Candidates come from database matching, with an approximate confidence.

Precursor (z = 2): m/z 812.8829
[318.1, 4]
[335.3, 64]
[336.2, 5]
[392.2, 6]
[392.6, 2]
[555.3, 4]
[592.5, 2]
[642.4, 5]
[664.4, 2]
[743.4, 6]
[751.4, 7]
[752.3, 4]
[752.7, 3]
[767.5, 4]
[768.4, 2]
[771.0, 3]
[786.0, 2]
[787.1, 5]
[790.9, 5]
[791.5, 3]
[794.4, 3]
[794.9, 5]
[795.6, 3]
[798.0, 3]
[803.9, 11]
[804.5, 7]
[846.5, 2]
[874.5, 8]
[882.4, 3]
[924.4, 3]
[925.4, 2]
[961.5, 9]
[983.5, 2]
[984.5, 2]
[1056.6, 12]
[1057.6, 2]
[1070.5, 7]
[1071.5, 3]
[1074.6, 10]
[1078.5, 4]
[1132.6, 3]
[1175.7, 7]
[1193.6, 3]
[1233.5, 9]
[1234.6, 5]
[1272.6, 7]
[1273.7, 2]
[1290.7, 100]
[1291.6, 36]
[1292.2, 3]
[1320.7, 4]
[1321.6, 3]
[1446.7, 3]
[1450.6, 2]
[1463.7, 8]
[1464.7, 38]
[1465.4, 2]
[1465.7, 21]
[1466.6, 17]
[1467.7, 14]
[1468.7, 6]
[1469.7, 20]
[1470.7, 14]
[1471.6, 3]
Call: [TMTpro]-SYSTMSITDC[Carbamidomethyl]R
Probability: 0.99
Elemental formula: C60[13C]7H110N16[15N]2O24S2
Precursor error: -2.8 ppm
Backbone bonds with an ion: 10 of 10
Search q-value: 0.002
Protein match: Ribonuclease pancreatic (RNASE1, P61823)
Species: Bos taurus
Observed mass: 1623.751 Da
Peptide ends: one end was not made by the enzyme
Peak annotations:
[318.1, 4] = y(2)-NH3+
[335.3, 64] = y(2)+
[336.2, 5] = none
[392.2, 6] = b(1)+
[392.6, 2] = none
[555.3, 4] = b(2)+
[592.5, 2] = none
[642.4, 5] = b(3)+
[664.4, 2] = y(5)+
[743.4, 6] = b(4)+
[751.4, 7] = y(6)+
[752.3, 4] = y(6)+ isotope
[752.7, 3] = none
[767.5, 4] = none
[768.4, 2] = none
[771.0, 3] = none
[786.0, 2] = none
[787.1, 5] = none
[790.9, 5] = none
[791.5, 3] = none
[794.4, 3] = none
[794.9, 5] = none
[795.6, 3] = none
[798.0, 3] = none
[803.9, 11] = precursor-H2O++
[804.5, 7] = none
[846.5, 2] = a(5)+
[874.5, 8] = b(5)+
[882.4, 3] = y(7)+
[924.4, 3] = none
[925.4, 2] = none
[961.5, 9] = b(6)+
[983.5, 2] = y(8)+
[984.5, 2] = none
[1056.6, 12] = b(7)-H2O+
[1057.6, 2] = b(7)-H2O+ isotope
[1070.5, 7] = y(9)+
[1071.5, 3] = y(9)+ isotope
[1074.6, 10] = b(7)+
[1078.5, 4] = none
[1132.6, 3] = none
[1175.7, 7] = b(8)+
[1193.6, 3] = none
[1233.5, 9] = y(10)+
[1234.6, 5] = y(10)+ isotope
[1272.6, 7] = b(9)-H2O+
[1273.7, 2] = b(9)-H2O+ isotope
[1290.7, 100] = b(9)+
[1291.6, 36] = b(9)+ isotope
[1292.2, 3] = none
[1320.7, 4] = none
[1321.6, 3] = none
[1446.7, 3] = none
[1450.6, 2] = b(10)+
[1463.7, 8] = none
[1464.7, 38] = none
[1465.4, 2] = none
[1465.7, 21] = none
[1466.6, 17] = none
[1467.7, 14] = none
[1468.7, 6] = none
[1469.7, 20] = none
[1470.7, 14] = none
[1471.6, 3] = none

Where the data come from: Biological source: Homo sapiens. Conditions of this sample: material: cultured cells; extract: OOPS interface (RNA-bound proteins); mixed conditions: mesothelioma patient-derived cell lines 7T, 8T, 13T and healthy primary control cells. The peptides come from proteins digested with trypsin. Which instrument and fragmentation? Orbitrap Fusion Lumos and CID. Fragment masses are of low resolution, good to about 0.5 m/z.